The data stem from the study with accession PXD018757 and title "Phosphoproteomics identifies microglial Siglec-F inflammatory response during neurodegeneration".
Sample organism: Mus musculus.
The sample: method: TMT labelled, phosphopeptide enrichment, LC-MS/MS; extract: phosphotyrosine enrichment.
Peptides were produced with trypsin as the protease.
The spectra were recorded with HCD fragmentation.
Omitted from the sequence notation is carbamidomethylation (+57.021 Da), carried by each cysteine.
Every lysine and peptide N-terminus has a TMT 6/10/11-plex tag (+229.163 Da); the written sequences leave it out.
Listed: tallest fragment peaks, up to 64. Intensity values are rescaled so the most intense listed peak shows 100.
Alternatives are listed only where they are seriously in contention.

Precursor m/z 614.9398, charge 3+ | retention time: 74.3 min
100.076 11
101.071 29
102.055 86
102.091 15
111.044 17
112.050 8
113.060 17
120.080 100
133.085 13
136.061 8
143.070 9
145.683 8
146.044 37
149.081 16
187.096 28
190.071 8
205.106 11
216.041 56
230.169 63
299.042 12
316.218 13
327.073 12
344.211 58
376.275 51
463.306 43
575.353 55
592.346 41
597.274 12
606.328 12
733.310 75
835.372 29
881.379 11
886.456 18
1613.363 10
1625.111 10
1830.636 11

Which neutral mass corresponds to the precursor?
First m/z − 1.00728, then × 3: 1841.798 Da.

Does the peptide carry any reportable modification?
Yes, the peptide has phosphorylation on Y7.

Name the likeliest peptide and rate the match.
* NCNDFQY(+79.97)ESK - 99%

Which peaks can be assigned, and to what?
101.071: imm(Q), 102.055: imm(E), 120.080: imm(F), 216.041: imm(Y(ph)), 230.169: whole tag, 316.218: a1, 344.211: b1, 376.275: y1, 463.306: y2, 592.346: y3, 733.310: b4, 835.372: y4

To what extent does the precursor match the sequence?
Expected m/z 614.9426; deviation -4.6 ppm.